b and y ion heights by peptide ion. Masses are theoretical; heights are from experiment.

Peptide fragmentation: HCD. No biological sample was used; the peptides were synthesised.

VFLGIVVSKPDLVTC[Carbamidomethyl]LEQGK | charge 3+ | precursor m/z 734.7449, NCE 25
147.113(10) = y1
204.134(8) = y2
247.144(5) = b2
332.193(7) = y3
360.228(31) = b3
367.679(4) = y6 2+
417.250(27) = b4
418.203(13) = y7 2+
461.235(9) = y4
530.334(21) = b5
574.320(6) = y5
629.402(13) = b6
630.319(10) = y11 2+
694.366(20) = y12 2+
737.882(33) = y13 2+
787.416(63) = y14 2+
835.398(30) = y7
836.951(100) = y15 2+
893.493(15) = y16 2+
922.003(59) = y17 2+
934.466(9) = y8
978.545(7) = y18 2+
1028.561(6) = b19 2+
1259.630(24) = y11

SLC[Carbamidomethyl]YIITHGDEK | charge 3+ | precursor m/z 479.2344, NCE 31
147.113(15) = y1
201.123(41) = b2
276.155(47) = y2
293.135(5) = y5 2+
343.659(9) = y6 2+
361.154(12) = b3
391.182(6) = y3
400.201(13) = y7 2+
448.204(37) = y4
456.743(14) = y8 2+
538.275(17) = y9 2+
585.263(49) = y5
618.290(34) = y10 2+
674.832(1) = y11 2+
686.310(85) = y6
799.394(100) = y7
912.479(65) = y8
1075.542(10) = y9

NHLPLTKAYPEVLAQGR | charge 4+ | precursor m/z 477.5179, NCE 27
175.119(4) = y1
180.603(1) = y3 2+
216.122(5) = y4 2+
232.140(9) = y2
252.109(25) = b2
272.664(13) = y5 2+
322.198(1) = y6 2+
360.199(38) = y3
365.193(42) = b3
422.228(1) = b11 3+
431.236(100) = y4
438.259(2) = b8 2+
462.246(1) = b4
519.790(27) = b9 2+
544.320(62) = y5
568.317(4) = b10 2+
575.330(5) = b5
632.838(59) = b11 2+
643.389(10) = y6
666.867(1) = y12 2+
676.378(3) = b6
682.372(40) = b12 2+
738.914(4) = b13 2+
772.431(1) = y7
875.510(1) = b8
1038.573(6) = b9

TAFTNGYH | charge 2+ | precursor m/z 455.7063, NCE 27
156.077(100) = y1
173.092(29) = b2
319.140(4) = y2
320.160(3) = b3
369.664(8) = y6 2+
376.162(8) = y3
490.204(12) = y4
591.252(34) = y5
738.321(59) = y6
809.358(8) = y7

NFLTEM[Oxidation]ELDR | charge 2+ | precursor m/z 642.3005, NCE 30
175.119(18) = y1
262.119(53) = b2
290.146(7) = y2
375.203(31) = b3
403.230(6) = y3
476.250(6) = b4
532.273(8) = y4
585.279(5) = y9 2+
679.308(17) = y5
808.351(27) = y6
909.398(100) = y7
1022.482(45) = y8

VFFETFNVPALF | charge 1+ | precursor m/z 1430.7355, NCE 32
166.086(6) = y1
247.144(100) = b2
279.170(51) = y2
350.207(6) = y3
394.213(54) = b3
447.260(86) = y4
523.255(42) = b4
546.329(10) = y5
624.303(43) = b5
771.371(23) = b6
885.414(63) = b7
984.483(43) = b8

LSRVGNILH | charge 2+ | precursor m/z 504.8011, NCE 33
156.077(100) = y1
269.161(10) = y2
314.182(1) = b6 2+
357.224(4) = b3
370.724(1) = b7 2+
448.259(1) = y8 2+
456.293(1) = b4
496.288(3) = y4
553.309(1) = y5
627.357(20) = b6
652.378(2) = y6
740.441(34) = b7
853.525(42) = b8